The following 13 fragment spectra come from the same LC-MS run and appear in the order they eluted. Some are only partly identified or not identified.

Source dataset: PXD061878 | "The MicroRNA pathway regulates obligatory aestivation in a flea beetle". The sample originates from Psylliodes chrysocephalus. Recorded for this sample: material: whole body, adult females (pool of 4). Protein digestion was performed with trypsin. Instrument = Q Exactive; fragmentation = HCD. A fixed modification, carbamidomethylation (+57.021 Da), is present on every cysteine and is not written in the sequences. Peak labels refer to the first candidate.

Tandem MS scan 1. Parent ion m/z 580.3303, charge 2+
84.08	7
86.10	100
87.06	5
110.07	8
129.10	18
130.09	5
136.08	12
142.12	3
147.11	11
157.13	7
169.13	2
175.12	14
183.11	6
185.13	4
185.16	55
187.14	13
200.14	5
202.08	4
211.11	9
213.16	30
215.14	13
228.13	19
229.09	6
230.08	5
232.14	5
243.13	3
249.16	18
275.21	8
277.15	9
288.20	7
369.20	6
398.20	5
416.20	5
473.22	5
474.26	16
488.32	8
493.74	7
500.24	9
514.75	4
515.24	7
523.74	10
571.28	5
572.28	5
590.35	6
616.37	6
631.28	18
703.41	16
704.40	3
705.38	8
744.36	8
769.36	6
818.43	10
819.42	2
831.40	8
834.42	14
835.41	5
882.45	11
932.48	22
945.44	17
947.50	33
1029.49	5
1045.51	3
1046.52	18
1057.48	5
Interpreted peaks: [(86.10, "immonium L/I"), (185.16, "a2"), (947.50, "y8"), (213.16, "b2"), (129.10, "y1-H2O"), (474.26, "y8^2"), (834.42, "y7"), (147.11, "y1"), (275.21, "y2"), (705.38, "y6"), (84.08, "immonium K-NH3"), (590.35, "y5"), (130.09, "y1-NH3")]
Peptide matches:
1. LVIEDSVEKK - 0.90
Backbone bonds with an ion: 6 of 9
Probable second peptide in the scan: LTNSLMMHGR, charge 2, m/z 580.29; its peaks: y1 175.12, b2 215.14, y2 232.14, y3 369.20, y4 500.24, y5 631.28, y6 744.36, y7 831.40, y8 945.44

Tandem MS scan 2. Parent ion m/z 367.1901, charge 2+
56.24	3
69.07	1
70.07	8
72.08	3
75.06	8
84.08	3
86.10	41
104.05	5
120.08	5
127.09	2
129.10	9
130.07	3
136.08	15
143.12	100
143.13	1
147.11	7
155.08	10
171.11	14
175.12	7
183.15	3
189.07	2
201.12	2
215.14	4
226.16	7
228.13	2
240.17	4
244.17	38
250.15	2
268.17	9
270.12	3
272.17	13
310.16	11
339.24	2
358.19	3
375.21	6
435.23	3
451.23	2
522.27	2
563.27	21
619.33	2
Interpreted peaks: [(143.12, "a2"), (86.10, "immonium L/I"), (244.17, "y2"), (563.27, "y5"), (171.11, "b2"), (129.10, "y1-H2O"), (70.07, "immonium P"), (226.16, "y2-H2O"), (147.11, "y1"), (375.21, "y3"), (104.05, "immonium M"), (84.08, "immonium K-NH3"), (358.19, "precursor-H2O^2"), (189.07, "internal GM"), (228.13, "b3")]
Peptide matches:
1. GIGMMPK - 0.75

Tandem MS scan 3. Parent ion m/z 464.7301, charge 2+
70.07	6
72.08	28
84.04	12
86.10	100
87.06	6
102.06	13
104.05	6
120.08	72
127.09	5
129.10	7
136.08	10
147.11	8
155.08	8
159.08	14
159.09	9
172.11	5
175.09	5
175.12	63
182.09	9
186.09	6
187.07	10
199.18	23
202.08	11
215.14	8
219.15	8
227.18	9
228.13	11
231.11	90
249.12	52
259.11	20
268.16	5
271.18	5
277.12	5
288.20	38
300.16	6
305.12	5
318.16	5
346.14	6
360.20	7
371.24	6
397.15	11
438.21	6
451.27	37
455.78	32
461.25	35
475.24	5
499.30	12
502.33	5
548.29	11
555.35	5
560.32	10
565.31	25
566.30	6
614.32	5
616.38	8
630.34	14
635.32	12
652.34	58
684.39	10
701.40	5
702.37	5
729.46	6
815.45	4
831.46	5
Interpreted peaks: [(86.10, "immonium L/I"), (120.08, "immonium F"), (175.12, "y1"), (652.34, "y5"), (249.12, "a2"), (288.20, "y2"), (451.27, "y3"), (565.31, "y4"), (259.11, "b2-H2O"), (102.06, "a1"), (635.32, "y5-NH3"), (84.04, "immonium E-H2O"), (202.08, "internal SN"), (548.29, "y4-NH3"), (136.08, "immonium Y"), (346.14, "b3-H2O"), (87.06, "immonium N"), (277.12, "b2"), (271.18, "y2-NH3"), (318.16, "y5-NH3^2")]
Peptide matches:
1. EFSNYIR - 0.90
Backbone bonds with an ion: 5 of 6

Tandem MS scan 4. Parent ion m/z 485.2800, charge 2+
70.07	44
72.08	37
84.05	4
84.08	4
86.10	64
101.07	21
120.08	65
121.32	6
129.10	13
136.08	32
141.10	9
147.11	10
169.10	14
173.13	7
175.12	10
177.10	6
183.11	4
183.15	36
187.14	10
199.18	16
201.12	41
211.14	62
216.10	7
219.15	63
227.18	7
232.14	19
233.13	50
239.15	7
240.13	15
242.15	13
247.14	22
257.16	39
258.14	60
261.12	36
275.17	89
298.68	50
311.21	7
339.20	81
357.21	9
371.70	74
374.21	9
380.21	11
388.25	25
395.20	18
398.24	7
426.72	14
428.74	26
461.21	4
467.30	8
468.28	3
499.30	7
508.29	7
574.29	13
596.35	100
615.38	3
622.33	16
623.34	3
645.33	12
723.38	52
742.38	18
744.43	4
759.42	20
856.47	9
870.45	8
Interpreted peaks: [(596.35, "y6"), (371.70, "y7-NH3^2"), (86.10, "immonium L/I"), (211.14, "b2"), (298.68, "y6^2"), (70.07, "immonium P"), (183.15, "a2"), (136.08, "immonium Y"), (428.74, "y8^2"), (759.42, "y7"), (742.38, "y7-NH3"), (380.21, "y7^2"), (175.12, "y1"), (856.47, "y8"), (374.21, "b3"), (499.30, "y5")]
Peptide matches:
1. IPYPGGPIR - 0.70
Probable second peptide in the scan: VFTNLYGR, charge 2, m/z 485.26; its peaks: y2 232.14, b2 247.14, y3 395.20, y4 508.29, y5 622.33, y6 723.38, y7 870.45

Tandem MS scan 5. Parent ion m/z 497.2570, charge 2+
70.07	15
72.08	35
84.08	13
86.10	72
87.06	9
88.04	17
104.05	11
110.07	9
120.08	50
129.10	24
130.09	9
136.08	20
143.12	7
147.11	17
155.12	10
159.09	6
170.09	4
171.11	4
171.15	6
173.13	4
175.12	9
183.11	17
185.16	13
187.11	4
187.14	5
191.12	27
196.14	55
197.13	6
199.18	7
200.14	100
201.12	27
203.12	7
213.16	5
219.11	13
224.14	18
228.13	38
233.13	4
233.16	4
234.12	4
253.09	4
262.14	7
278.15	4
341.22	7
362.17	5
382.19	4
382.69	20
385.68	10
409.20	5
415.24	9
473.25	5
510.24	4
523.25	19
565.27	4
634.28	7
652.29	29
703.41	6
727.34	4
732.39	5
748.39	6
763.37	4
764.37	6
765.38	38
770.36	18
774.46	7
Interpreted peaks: none
Peptide matches: not identified

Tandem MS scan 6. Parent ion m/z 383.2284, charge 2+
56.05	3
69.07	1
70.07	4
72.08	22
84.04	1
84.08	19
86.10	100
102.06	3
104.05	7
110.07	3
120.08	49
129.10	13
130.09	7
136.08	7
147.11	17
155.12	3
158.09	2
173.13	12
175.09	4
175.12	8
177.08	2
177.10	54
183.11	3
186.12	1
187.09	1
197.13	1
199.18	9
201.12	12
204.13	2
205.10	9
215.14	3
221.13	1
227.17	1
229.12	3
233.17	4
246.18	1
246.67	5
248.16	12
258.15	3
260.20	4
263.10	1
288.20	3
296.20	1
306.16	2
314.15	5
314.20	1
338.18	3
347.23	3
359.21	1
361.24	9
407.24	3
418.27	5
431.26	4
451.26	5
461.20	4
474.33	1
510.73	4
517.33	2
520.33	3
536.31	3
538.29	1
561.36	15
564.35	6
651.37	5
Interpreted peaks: [(86.10, "immonium L/I"), (177.10, "a2"), (120.08, "immonium F"), (84.08, "immonium K-NH3"), (147.11, "y1"), (561.36, "y5"), (129.10, "y1-H2O"), (173.13, "internal SI-CO"), (248.16, "y2"), (201.12, "internal SI"), (361.24, "y3"), (205.10, "b2"), (199.18, "internal IL-CO"), (130.09, "y1-NH3"), (183.11, "internal SI-H2O"), (215.14, "internal LT"), (474.33, "y4"), (227.17, "internal IL"), (197.13, "internal LT-H2O"), (187.09, "b2-H2O")]
Peptide matches:
1. GFSILTK - 0.85
Backbone bonds with an ion: 5 of 6
Probable second peptide in the scan: VVHAILVASLK, charge 3, m/z 383.92; its peaks: y2 260.20, y3 347.23, b4 407.24, y4 418.27, y5 517.33, b5 520.33

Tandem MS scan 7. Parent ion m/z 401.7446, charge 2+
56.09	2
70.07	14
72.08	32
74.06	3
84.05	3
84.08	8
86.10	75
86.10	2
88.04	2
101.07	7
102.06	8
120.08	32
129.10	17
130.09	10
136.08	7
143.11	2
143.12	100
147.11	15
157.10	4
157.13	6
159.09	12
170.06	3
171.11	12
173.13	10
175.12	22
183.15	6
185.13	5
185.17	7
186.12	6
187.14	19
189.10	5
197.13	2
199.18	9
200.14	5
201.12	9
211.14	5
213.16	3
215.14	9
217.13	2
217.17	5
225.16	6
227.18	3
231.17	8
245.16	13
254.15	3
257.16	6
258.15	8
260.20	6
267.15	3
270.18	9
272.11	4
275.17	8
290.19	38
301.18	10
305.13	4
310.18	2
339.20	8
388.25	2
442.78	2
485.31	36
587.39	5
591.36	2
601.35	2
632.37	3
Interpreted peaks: none
Peptide matches: no confident match

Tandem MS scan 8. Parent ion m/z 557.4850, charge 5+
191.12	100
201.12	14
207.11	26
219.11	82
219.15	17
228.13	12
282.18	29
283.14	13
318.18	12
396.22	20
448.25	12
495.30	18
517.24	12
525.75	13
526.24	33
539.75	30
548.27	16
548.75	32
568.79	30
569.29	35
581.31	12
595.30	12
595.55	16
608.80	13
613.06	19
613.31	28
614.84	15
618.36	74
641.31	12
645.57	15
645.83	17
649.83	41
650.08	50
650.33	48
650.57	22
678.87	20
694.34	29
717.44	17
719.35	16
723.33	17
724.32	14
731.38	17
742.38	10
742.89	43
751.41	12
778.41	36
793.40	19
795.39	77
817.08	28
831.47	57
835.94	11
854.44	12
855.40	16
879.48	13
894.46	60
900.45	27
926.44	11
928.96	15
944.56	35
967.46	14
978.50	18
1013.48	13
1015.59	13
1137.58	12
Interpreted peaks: none
Peptide matches: no peptide assigned

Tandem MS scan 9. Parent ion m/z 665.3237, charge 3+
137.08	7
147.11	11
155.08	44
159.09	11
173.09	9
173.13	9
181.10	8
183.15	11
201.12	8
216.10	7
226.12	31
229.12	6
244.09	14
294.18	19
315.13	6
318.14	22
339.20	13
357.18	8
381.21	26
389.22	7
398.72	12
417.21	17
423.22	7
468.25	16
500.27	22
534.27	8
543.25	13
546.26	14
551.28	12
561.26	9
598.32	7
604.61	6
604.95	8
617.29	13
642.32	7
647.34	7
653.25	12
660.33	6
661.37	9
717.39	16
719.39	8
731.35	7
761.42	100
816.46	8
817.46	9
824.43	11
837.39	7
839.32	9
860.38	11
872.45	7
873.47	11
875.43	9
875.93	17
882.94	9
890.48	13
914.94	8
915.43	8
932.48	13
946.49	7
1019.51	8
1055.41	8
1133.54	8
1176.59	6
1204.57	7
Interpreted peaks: none
Peptide matches: no reliable match

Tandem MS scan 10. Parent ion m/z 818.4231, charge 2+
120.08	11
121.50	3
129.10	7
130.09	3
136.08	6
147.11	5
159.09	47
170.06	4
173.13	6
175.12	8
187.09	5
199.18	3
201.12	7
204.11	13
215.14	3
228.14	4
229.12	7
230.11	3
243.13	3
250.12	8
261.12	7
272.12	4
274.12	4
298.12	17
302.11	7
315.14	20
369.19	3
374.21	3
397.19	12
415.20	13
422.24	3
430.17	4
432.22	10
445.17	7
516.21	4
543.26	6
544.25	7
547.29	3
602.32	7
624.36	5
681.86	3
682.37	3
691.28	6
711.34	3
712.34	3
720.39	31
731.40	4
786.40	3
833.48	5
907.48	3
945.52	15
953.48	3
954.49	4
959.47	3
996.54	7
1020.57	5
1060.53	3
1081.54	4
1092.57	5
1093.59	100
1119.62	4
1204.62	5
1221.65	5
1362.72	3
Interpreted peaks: [(1093.59, "y9"), (159.09, "immonium W"), (720.39, "y6"), (315.14, "internal WQ"), (415.20, "b3"), (397.19, "b3-H2O"), (120.08, "immonium F"), (175.12, "y1"), (302.11, "internal DW"), (229.12, "b2"), (201.12, "a2"), (996.54, "y8"), (261.12, "internal PY"), (543.26, "b4"), (136.08, "immonium Y"), (1221.65, "y10"), (1204.62, "y10-NH3"), (833.48, "y7"), (430.17, "internal DWQ"), (274.12, "internal DW-CO"), (374.21, "internal PYI"), (547.29, "y9^2")]
Peptide matches:
1. IDWQPYIPAMFVR - 0.95
Backbone bonds with an ion: 7 of 12

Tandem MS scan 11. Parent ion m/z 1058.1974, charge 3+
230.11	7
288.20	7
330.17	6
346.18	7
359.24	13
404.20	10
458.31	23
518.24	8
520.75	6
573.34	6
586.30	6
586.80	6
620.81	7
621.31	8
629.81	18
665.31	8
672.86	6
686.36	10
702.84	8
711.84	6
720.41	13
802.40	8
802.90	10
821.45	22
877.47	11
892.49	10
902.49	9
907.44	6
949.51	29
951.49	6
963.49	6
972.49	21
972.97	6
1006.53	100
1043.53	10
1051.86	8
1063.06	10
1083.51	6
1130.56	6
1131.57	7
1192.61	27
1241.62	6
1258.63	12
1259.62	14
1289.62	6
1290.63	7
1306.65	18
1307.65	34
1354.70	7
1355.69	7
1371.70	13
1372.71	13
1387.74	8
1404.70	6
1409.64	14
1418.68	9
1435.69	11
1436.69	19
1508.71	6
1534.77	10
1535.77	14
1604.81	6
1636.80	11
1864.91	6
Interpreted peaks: none
Peptide matches: no reliable match

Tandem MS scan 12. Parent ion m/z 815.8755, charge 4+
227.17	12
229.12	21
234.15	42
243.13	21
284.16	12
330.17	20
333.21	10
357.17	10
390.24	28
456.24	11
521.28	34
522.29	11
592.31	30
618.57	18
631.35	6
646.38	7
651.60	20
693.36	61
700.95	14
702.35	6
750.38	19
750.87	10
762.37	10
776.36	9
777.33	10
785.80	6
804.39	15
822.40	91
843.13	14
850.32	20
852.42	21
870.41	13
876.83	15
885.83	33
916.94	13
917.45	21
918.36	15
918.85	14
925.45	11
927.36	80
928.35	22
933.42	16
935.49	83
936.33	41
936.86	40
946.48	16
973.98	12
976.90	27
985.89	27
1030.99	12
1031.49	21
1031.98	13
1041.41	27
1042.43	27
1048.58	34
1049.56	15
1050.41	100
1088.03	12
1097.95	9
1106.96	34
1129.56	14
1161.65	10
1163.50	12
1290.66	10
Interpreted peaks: [(1050.41, "b18^2"), (822.40, "y8"), (935.49, "y9"), (927.36, "b16-H2O^2"), (693.36, "y7"), (234.15, "y2"), (521.28, "y5"), (1048.58, "y10"), (1106.96, "b19^2"), (885.83, "b15^2"), (592.31, "y6"), (390.24, "y4"), (1041.41, "b18-H2O^2"), (976.90, "b17-H2O^2"), (985.89, "b17^2"), (229.12, "internal VE"), (243.13, "internal EI"), (330.17, "internal TVE"), (850.32, "b14^2"), (946.48, "y18-NH3^2"), (876.83, "b15-H2O^2"), (804.39, "y8-H2O"), (1163.50, "b20^2"), (227.17, "internal IL"), (777.33, "b7"), (1161.65, "y11"), (333.21, "y3"), (1097.95, "b19-H2O^2"), (785.80, "b13^2")]
Peptide matches:
1. EAGKEFDCHDYMSEATVEILLETAMGVSK - 0.99
Backbone bonds with an ion: 15 of 28

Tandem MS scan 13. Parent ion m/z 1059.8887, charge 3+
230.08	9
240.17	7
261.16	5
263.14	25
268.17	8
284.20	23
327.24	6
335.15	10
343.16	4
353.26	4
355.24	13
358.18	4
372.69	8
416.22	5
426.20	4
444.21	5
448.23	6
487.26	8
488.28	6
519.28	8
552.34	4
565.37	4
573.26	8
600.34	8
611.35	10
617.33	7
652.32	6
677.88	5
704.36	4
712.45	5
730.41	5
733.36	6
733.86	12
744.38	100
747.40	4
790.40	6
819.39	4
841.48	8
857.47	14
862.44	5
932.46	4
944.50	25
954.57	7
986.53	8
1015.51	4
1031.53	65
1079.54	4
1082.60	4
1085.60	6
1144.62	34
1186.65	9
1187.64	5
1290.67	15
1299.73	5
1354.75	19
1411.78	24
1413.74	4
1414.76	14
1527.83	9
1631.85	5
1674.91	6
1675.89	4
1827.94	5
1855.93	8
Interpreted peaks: none
Peptide matches: none found